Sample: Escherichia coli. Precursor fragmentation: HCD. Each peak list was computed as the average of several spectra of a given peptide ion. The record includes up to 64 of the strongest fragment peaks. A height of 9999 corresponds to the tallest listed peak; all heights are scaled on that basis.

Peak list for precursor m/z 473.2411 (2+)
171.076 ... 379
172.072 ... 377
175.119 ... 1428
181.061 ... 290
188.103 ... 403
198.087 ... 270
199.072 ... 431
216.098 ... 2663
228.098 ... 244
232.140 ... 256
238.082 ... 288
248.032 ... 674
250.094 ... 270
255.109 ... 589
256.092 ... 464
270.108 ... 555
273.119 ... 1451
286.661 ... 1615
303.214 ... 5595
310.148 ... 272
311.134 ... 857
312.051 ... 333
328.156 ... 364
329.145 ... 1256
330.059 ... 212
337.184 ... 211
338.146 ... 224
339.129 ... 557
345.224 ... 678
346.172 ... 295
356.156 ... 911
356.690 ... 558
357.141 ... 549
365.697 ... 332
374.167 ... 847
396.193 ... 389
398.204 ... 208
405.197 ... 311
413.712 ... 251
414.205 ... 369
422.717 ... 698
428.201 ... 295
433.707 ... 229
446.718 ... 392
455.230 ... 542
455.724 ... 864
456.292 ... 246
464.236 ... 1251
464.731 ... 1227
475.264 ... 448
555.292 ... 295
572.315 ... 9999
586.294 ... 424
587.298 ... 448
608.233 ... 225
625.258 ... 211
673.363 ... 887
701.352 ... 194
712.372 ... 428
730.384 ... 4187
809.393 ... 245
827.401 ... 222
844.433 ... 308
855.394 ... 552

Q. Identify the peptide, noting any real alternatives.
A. TNGTPGDKR 99%

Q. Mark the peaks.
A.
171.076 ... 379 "?"
172.072 ... 377 "internal NG"
175.119 ... 1428 "y1"
181.061 ... 290 "?"
188.103 ... 403 "a2"
198.087 ... 270 "b2-H2O"
199.072 ... 431 "b2-NH3"
216.098 ... 2663 "b2"
228.098 ... 244 "?"
232.140 ... 256 "?"
238.082 ... 288 "?"
248.032 ... 674 "?"
250.094 ... 270 "?"
255.109 ... 589 "b3-H2O"
256.092 ... 464 "b3-NH3"
270.108 ... 555 "internal PGD"
273.119 ... 1451 "b3"
286.661 ... 1615 "y5++"
303.214 ... 5595 "y2"
310.148 ... 272 "?"
311.134 ... 857 "?"
312.051 ... 333 "?"
328.156 ... 364 "?"
329.145 ... 1256 "?"
330.059 ... 212 "?"
337.184 ... 211 "y6++"
338.146 ... 224 "?"
339.129 ... 557 "?"
345.224 ... 678 "?"
346.172 ... 295 "a4"
356.156 ... 911 "b4-H2O"
356.690 ... 558 "y7-H2O++"
357.141 ... 549 "b4-NH3"
365.697 ... 332 "y7++"
374.167 ... 847 "b4"
396.193 ... 389 "?"
398.204 ... 208 "internal PGDK"
405.197 ... 311 "?"
413.712 ... 251 "y8-H2O++"
414.205 ... 369 "y8-NH3++"
422.717 ... 698 "y8++"
428.201 ... 295 "?"
433.707 ... 229 "?"
446.718 ... 392 "?"
455.230 ... 542 "?"
455.724 ... 864 "?"
456.292 ... 246 "?"
464.236 ... 1251 "p-H2O++"
464.731 ... 1227 "p-NH3++"
475.264 ... 448 "y4"
555.292 ... 295 "y5-NH3"
572.315 ... 9999 "y5"
586.294 ... 424 "?"
587.298 ... 448 "?"
608.233 ... 225 "?"
625.258 ... 211 "b7-H2O"
673.363 ... 887 "y6"
701.352 ... 194 "?"
712.372 ... 428 "y7-H2O"
730.384 ... 4187 "y7"
809.393 ... 245 "?"
827.401 ... 222 "y8-NH3"
844.433 ... 308 "y8"
855.394 ... 552 "?"

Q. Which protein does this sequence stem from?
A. GTPase ObgE/CgtA (obgE, P42641), residues 142 to 150.